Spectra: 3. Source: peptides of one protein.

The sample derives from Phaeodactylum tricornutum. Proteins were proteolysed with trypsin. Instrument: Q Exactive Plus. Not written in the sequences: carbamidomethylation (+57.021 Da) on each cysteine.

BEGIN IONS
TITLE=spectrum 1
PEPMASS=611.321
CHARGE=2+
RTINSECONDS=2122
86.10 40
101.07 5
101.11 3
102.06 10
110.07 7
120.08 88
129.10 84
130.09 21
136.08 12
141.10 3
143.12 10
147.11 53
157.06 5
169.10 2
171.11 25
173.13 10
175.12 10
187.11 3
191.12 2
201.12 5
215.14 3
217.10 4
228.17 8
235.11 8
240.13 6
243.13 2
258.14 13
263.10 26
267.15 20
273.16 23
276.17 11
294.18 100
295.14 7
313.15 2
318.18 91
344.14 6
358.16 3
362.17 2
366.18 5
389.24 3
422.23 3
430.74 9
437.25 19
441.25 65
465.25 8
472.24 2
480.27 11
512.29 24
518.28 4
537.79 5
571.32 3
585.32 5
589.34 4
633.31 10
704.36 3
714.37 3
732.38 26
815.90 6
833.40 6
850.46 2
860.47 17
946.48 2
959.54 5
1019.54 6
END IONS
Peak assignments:
y1 +K 147.11
y3 +IE 389.24
y4 +E 518.28
y5 +D 633.31
y6 +V 732.38
y7 +K 860.47
y7(2+) 430.74
y8 +V 959.54
y8(2+) 480.27
y9(2+) +D 537.79
b2 +FD 263.10
b3 +V 362.17
b5 +KV 589.34
b6 +D 704.36
b7 +E 833.40
b8 +I 946.48
y1-18 129.10
y1-17 130.09
y2-18 258.14
y6-18 714.37
y7-17(2+) 422.23
b5-18 571.32
a2 235.11
VDE internal 344.14
DEI internal 358.16
KVDE internal 472.24
immonium L/I 86.10
immonium K 101.11
immonium E 102.06
immonium F 120.08
Match: FDVKVDEIEK, very high, 99%

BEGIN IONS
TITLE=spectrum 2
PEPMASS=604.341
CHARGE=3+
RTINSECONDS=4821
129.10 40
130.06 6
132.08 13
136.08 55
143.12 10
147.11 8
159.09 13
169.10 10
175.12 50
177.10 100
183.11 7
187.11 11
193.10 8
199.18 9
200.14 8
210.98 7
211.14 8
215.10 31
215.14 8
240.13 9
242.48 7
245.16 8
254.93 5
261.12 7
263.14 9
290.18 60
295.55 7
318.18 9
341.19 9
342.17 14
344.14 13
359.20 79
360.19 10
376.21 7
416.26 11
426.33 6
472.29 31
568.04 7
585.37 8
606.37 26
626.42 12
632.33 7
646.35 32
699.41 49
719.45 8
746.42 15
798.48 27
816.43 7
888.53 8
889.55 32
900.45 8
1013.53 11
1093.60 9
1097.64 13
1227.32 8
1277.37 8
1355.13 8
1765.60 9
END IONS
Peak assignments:
y1 +R 175.12
y3 +PS 359.20
y4 +L 472.29
y5 +L 585.37
y6 +N 699.41
y7 +V 798.48
y9 +WI 1097.64
b2 +VD 215.10
b3 +E 344.14
b7 900.45
b8 +I 1013.53
y3-18 341.19
y3-17 342.17
a2 187.11
immonium W 159.09
Match: VDEIEKWIVNLLPSR, very high, 99%

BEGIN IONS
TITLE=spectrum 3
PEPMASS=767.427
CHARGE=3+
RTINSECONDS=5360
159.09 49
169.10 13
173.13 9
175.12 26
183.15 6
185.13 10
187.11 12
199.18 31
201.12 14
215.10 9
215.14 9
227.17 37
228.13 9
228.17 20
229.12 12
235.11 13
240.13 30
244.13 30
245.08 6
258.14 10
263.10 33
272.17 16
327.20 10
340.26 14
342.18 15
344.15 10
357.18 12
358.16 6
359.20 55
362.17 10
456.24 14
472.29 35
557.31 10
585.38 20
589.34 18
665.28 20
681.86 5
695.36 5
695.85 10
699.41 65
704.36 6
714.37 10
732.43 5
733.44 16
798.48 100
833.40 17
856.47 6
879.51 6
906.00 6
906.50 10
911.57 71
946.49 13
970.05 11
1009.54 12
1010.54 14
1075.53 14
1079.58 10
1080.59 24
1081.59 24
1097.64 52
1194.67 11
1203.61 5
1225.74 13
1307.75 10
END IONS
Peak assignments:
y1 +R 175.12
y3 +PS 359.20
y4 +L 472.29
y6 +NL 699.41
y7 +V 798.48
y8 +I 911.57
y9 +W 1097.64
y10 +K 1225.74
y14(2+) 856.47
y15(2+) +V 906.00
y16(2+) +K 970.05
b2 +FD 263.10
b3 +V 362.17
b5 +KV 589.34
b6 +D 704.36
b7 +E 833.40
b8 +I 946.49
b9 +E 1075.53
b10 +K 1203.61
b11(2+) +W 695.36
y3-17 342.18
y4-17(2+) 228.13
a2 235.11
DV-28 internal 187.11
DV internal 215.10
VK internal 228.17
EK-18 internal 240.13
DE internal 245.08
EK internal 258.14
IVN internal 327.20
VDE internal 344.15
DEI internal 358.16
IEKW internal 557.31
immonium W 159.09
y15(2+) M+1 906.50
Match: FDVKVDEIEKWIVNLLPSR, very high, 99%
Another precursor seems to contribute: ILLIAEFPFTVLR, 2+, precursor 766.47. Ions: b2 227.17, b3 340.26, y6 732.43, y7 879.51, y9 1079.58

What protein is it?
40S ribosomal protein S15a (PHATRDRAFT_23691, B7GCP9).

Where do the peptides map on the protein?
FDVKVDEIEK (79-88), FDVKVDEIEKWIVNLLPSR (79-97), VDEIEKWIVNLLPSR (83-97).

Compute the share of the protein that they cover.
Coverage by residue: 19 of 130 (15%).